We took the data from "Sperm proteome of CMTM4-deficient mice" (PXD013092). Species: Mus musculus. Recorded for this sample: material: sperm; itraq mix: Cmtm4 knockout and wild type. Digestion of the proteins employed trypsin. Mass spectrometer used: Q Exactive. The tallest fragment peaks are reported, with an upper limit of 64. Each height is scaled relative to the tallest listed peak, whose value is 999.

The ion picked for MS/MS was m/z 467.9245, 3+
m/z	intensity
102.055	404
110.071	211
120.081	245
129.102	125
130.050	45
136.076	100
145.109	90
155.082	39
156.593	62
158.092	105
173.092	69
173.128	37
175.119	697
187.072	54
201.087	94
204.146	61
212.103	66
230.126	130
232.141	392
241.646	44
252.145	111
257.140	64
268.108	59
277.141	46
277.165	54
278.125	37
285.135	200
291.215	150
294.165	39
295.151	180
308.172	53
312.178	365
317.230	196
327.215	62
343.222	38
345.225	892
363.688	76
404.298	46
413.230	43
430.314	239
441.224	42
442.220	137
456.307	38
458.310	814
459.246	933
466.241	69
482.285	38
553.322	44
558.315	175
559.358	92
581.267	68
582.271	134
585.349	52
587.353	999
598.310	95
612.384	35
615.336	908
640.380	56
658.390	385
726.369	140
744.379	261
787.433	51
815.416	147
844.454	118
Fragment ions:
- y1 +R, 175.119
- y2 +H, 312.178
- y2^2, 156.593
- y3 +F, 459.246
- y3^2, 230.126
- y4 +V, 558.315
- y5 +G, 615.336
- y5^2, 308.172
- y6 +E, 744.379
- y7 +A, 815.416
- b1 +[iTRAQ4plex]-S, 232.141
- b2 +I, 345.225
- b3 +L, 458.310
- b4 +E, 587.353
- b5 +A, 658.390
- b6 +E, 787.433
- b7 +G, 844.454
- y1-17, 158.092
- y2-18, 294.165
- y2-17, 295.151
- y3-17, 442.220
- y5-17, 598.310
- y6-18, 726.369
- y6-18^2, 363.688
- b2-18, 327.215
- b5-18, 640.380
- a1, 204.146
- a2, 317.230
- a3, 430.314
- a4, 559.358
- int. EA-28, 173.092
- int. EG, 187.072
- int. EA, 201.087
- int. FH-28, 257.140
- int. FH, 285.135
- int. GVFH, 441.224
- E immonium, 102.055
- H immonium, 110.071
- F immonium, 120.081
- whole tag, 145.109
Assignment: [iTRAQ4plex]-SILEAEGVFHR
Est. probability: 0.99
Theoretical neutral mass: 1400.7534 Da; Precursor mass error: -1.2 ppm; Bonds covered: 10 of 10; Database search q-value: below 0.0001; Organism: Mus musculus; Precursor neutral mass: 1400.752 Da; Order taken from the database: none